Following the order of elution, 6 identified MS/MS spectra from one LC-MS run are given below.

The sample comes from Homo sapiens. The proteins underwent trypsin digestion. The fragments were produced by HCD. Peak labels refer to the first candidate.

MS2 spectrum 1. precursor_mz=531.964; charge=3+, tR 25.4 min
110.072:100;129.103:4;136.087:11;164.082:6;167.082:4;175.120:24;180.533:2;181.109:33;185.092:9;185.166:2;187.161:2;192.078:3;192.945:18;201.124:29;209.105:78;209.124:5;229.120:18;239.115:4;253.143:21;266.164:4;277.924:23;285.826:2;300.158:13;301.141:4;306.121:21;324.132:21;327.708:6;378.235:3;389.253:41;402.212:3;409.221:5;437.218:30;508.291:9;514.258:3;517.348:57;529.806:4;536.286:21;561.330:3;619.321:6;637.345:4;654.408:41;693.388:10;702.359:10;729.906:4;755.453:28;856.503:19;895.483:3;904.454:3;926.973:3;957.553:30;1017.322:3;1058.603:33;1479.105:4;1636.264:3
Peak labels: 110.07 (imm(H)) | 175.12 (y_1) | 181.11 (a_2) | 201.12 (int. VT) | 209.11 (b_2) | 229.12 (int. DI) | 239.12 (int. TH) | 266.16 (int. HK) | 300.16 (int. ADI) | 306.12 (b_3-H2O) | 324.13 (b_3) | 327.71 (y_5 2+) | 378.24 (y_6 2+) | 389.25 (y_3) | 409.22 (a_4) | 437.22 (b_4) | 508.29 (a_5) | 517.35 (y_4) | 529.81 (y_9 2+) | 536.29 (b_5) | 619.32 (b_6-H2O) | 654.41 (y_5) | 693.39 (y_12 2+) | 755.45 (y_6) | 856.50 (y_7) | 957.55 (y_8) | 1058.60 (y_9)
Possible sequences:
1. HADIVTTTTHKTLR 99%
Share of listed intensity explained: 81%
Protein match: Serine hydroxymethyltransferase, mitochondrial (SHMT2, P34897)
Position in protein: 270-283
Taxon: Homo sapiens

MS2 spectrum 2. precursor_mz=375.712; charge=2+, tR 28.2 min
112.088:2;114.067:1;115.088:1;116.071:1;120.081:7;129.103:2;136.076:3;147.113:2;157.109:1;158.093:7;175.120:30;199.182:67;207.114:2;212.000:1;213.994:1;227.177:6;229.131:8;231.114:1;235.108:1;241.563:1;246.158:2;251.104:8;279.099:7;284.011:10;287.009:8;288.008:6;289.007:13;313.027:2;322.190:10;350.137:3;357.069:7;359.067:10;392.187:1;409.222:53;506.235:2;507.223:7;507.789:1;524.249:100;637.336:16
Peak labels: 112.09 (imm(R-NH3)) | 136.08 (imm(Y)) | 157.11 (y_1-H2O) | 158.09 (y_1-NH3) | 175.12 (y_1) | 199.18 (a_2) | 207.11 (int. YA-CO) | 227.18 (b_2) | 229.13 (y_2-NH3) | 235.11 (int. YA) | 246.16 (y_2) | 251.10 (int. DY-CO) | 279.10 (int. DY) | 350.14 (int. DYA) | 409.22 (y_3) | 506.24 (y_4-H2O) | 507.22 (y_4-NH3) | 524.25 (y_4) | 637.34 (y_5)
Possible sequences:
1. LIDYAR 99%
Share of listed intensity explained: 79%
Protein match: Serine hydroxymethyltransferase, mitochondrial (SHMT2, P34897)
Position in protein: 231-236
Taxon: Homo sapiens

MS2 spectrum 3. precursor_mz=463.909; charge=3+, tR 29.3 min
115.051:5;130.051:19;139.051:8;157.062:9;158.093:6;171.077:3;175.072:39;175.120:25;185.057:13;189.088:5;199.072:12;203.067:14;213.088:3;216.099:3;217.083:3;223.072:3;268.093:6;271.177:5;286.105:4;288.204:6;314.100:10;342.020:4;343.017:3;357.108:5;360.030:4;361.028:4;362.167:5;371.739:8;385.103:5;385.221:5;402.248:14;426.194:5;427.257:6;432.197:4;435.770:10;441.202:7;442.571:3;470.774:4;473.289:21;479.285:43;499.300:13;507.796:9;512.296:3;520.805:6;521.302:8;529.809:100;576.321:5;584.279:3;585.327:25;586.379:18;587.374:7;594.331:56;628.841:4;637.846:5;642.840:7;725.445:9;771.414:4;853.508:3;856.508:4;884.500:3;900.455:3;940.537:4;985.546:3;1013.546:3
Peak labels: 158.09 (y_1-NH3) | 171.08 (int. TS-H2O) | 175.07 (a_2) | 175.12 (y_1) | 185.06 (b_2-H2O) | 189.09 (int. TS) | 199.07 (int. SE-H2O) | 203.07 (b_2) | 216.10 (int. SQ) | 217.08 (int. SE) | 271.18 (y_2-NH3) | 288.20 (y_2) | 314.10 (b_3-H2O) | 371.74 (y_6 2+) | 385.22 (y_3-NH3) | 402.25 (y_3) | 427.26 (y_7-NH3 2+) | 435.77 (y_7 2+) | 470.77 (y_8-NH3 2+) | 473.29 (y_4) | 479.29 (y_8 2+) | 520.81 (y_9-H2O 2+) | 529.81 (y_9 2+) | 585.33 (y_10-H2O 2+) | 594.33 (y_10 2+) | 628.84 (y_11-H2O 2+) | 637.85 (y_11 2+) | 725.45 (y_6-NH3) | 853.51 (y_7-NH3) | 940.54 (y_8-NH3)
Possible sequences:
1. DSETSQRLANLR 99%
Share of listed intensity explained: 70%
Protein match: Serine hydroxymethyltransferase, mitochondrial (SHMT2, P34897)
Position in protein: 475-486
Taxon: Homo sapiens

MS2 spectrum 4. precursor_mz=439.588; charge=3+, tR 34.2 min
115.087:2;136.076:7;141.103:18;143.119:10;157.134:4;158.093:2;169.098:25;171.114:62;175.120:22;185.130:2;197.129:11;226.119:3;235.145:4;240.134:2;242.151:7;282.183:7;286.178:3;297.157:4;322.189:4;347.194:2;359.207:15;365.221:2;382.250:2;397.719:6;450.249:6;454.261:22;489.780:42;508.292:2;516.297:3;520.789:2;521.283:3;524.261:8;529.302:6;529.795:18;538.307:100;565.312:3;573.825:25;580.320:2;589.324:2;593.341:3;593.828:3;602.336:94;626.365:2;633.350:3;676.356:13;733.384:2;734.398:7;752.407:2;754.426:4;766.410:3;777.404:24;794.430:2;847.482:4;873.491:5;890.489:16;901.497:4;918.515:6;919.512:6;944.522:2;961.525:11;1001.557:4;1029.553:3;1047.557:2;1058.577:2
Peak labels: 141.10 (int. AP-CO) | 143.12 (a_2) | 157.13 (int. AL-CO) | 158.09 (y_1-NH3) | 169.10 (int. AP) | 171.11 (b_2) | 175.12 (y_1) | 185.13 (int. AL) | 226.12 (int. GAP) | 240.13 (int. APA) | 242.15 (b_3) | 282.18 (int. PAL) | 286.18 (int. ALT) | 297.16 (int. GAPA) | 322.19 (y_2) | 347.19 (y_5 2+) | 359.21 (y_9 3+) | 397.72 (y_6 2+) | 450.25 (y_3) | 454.26 (y_7 2+) | 489.78 (y_8 2+) | 529.30 (y_9-H2O 2+) | 529.80 (y_9-NH3 2+) | 538.31 (y_9 2+) | 565.31 (y_10-NH3 2+) | 573.83 (y_10 2+) | 589.32 (y_4-NH3) | 593.83 (y_11-NH3 2+) | 602.34 (y_11 2+) | 626.37 (int. PALTSR) | 676.36 (y_5-NH3) | 777.40 (y_6-NH3) | 794.43 (y_6) | 890.49 (y_7-NH3) | 961.53 (y_8-NH3) | 1058.58 (y_9-NH3)
Possible sequences:
1. LGAPALTSRQFR 99%
Share of listed intensity explained: 85%
Protein match: Serine hydroxymethyltransferase, mitochondrial (SHMT2, P34897)
Position in protein: 426-437
Taxon: Homo sapiens

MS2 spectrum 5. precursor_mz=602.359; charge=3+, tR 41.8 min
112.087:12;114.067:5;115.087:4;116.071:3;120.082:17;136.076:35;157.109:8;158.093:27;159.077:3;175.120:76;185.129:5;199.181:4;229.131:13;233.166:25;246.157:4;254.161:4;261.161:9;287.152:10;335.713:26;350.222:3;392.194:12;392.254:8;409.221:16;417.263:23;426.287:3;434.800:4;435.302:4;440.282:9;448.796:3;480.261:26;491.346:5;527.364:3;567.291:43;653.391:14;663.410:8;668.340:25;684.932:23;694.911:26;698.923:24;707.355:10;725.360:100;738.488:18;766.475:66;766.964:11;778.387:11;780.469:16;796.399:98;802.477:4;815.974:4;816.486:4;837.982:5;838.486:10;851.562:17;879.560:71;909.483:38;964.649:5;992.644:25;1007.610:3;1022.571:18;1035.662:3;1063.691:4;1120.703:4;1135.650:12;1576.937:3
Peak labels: 112.09 (imm(R-NH3)) | 120.08 (imm(F)) | 136.08 (imm(Y)) | 157.11 (y_1-H2O) | 158.09 (y_1-NH3) | 159.08 (int. GT) | 175.12 (y_1) | 185.13 (int. IA) | 229.13 (y_2-NH3) | 233.17 (a_2) | 246.16 (y_2) | 254.16 (int. RP) | 261.16 (b_2) | 335.71 (b_5 2+) | 392.19 (y_3-NH3) | 392.25 (b_6 2+) | 409.22 (y_3) | 417.26 (b_3) | 440.28 (b_7-NH3 2+) | 448.80 (b_7 2+) | 480.26 (y_4) | 567.29 (y_5) | 653.39 (b_5-NH3) | 663.41 (b_12 2+) | 668.34 (y_6) | 694.91 (y_13 2+) | 698.92 (b_13 2+) | 707.36 (y_7-H2O) | 725.36 (y_7) | 766.48 (b_6-NH3) | 778.39 (y_8-H2O) | 796.40 (y_8) | 815.97 (b_15 2+) | 837.98 (y_15-NH3 2+) | 879.56 (b_7-NH3) | 909.48 (y_9) | 992.64 (b_8-NH3) | 1022.57 (y_10) | 1063.69 (b_9-NH3) | 1120.70 (b_10-NH3) | 1135.65 (y_11)
Possible sequences:
1. LFRPRLIIAGTSAYAR 99%
Share of listed intensity explained: 85%
Protein match: Serine hydroxymethyltransferase, mitochondrial (SHMT2, P34897)
Position in protein: 215-230
Taxon: Homo sapiens

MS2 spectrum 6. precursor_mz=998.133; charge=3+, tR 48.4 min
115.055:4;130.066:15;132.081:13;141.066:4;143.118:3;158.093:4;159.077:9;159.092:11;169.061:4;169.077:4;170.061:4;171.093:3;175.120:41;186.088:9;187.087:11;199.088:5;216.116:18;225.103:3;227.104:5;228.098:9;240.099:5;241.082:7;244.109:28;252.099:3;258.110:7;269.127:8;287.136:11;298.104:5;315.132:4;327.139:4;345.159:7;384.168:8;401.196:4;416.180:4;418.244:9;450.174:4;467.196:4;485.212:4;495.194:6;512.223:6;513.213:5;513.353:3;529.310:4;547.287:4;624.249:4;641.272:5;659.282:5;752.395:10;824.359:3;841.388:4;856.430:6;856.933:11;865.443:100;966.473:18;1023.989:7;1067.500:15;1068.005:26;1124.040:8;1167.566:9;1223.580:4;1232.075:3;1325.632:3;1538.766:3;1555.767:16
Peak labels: 141.07 (int. TG-H2O) | 158.09 (y_1-NH3) | 159.08 (int. TG) | 159.09 (imm(W)) | 175.12 (y_1) | 186.09 (int. GQ) | 216.12 (a_2) | 227.10 (int. PE) | 240.10 (int. QE-H2O) | 244.11 (b_2) | 258.11 (int. QE) | 269.13 (int. TGQ-H2O) | 287.14 (int. TGQ) | 315.13 (int. GQE) | 345.16 (b_3) | 384.17 (b_4-H2O) | 416.18 (int. TGQE) | 418.24 (y_3) | 512.22 (b_5-H2O) | 513.21 (b_5-NH3) | 529.31 (y_8 2+) | 547.29 (y_4) | 641.27 (b_6-H2O) | 659.28 (b_6) | 752.40 (y_11 2+) | 841.39 (b_8-H2O) | 856.43 (y_13-H2O 2+) | 856.93 (y_13-NH3 2+) | 865.44 (y_13 2+) | 966.47 (y_15 2+) | 1023.99 (y_16 2+) | 1067.50 (y_17 2+) | 1068.01 (y_17 2+ isotope) | 1124.04 (y_18 2+) | 1167.57 (y_19 2+) | 1223.58 (y_20-NH3 2+) | 1232.08 (y_20 2+)
Possible sequences:
1. GWTGQESLSDSDPEMWELLQREKDR 99%
Share of listed intensity explained: 74%
Protein match: Serine hydroxymethyltransferase, mitochondrial (SHMT2, P34897)
Position in protein: 42-66
Taxon: Homo sapiens